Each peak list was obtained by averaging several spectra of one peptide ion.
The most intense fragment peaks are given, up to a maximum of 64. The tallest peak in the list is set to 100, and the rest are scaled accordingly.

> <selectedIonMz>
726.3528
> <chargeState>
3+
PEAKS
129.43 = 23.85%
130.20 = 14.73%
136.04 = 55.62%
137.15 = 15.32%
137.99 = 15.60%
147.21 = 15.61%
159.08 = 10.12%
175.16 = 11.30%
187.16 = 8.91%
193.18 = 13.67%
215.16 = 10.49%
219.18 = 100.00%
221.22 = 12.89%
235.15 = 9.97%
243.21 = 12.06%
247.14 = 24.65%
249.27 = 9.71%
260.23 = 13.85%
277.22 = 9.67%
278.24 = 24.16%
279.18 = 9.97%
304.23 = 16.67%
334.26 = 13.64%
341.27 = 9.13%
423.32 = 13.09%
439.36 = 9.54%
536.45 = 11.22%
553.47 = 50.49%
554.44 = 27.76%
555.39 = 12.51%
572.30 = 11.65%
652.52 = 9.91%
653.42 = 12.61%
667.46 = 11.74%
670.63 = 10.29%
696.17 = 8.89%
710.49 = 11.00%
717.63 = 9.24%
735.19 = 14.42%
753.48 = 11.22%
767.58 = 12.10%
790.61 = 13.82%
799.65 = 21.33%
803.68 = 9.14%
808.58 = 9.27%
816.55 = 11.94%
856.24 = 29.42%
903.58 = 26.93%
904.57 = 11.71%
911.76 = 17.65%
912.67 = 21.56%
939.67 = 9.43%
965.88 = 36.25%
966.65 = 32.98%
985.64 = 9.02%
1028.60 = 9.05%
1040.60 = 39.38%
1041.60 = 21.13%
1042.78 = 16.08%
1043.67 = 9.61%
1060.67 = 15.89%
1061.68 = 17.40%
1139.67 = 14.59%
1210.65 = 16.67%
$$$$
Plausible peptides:
1. FVGYLEEEAVHSYTEYLK | 99%
Theoretical neutral mass: 2176.0365 Da | Share of listed intensity explained: 47% | Residues whose order the peaks leave open: F1-V2, T14-E15
Peak identities:
* 136.04 = imm Y
* 147.21 = y1
* 219.18 = a2
* 243.21 = y2-NH3
* 247.14 = b2
* 260.23 = y2
* 304.23 = b3
* 423.32 = y3
* 653.42 = y5
* 670.63 = y11 2+
* 735.19 = y12 2+
* 790.61 = y13-H2O 2+
* 799.65 = y13 2+
* 816.55 = y6
* 856.24 = y14 2+
* 903.58 = y7
* 904.57 = y7 isotope
* 965.88 = y16 2+
* 1040.60 = y8
* 1041.60 = y8 isotope
* 1139.67 = y9
* 1210.65 = y10

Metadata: The sample comes from Zea mays. Acquired with HCD fragmentation. The fragment scans are low resolution (about ±0.5 m/z).